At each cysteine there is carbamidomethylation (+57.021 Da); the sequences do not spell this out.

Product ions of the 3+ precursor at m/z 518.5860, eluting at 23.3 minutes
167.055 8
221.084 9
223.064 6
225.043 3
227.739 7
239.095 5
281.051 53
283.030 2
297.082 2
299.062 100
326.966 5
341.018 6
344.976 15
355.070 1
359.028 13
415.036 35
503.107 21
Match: TTATSGESAQAPSAFK
Match probability: 0.60
Not ruled out: none
Annotated peaks: no assignments

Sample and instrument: Proteolytic enzyme: trypsin. These are HCD spectra.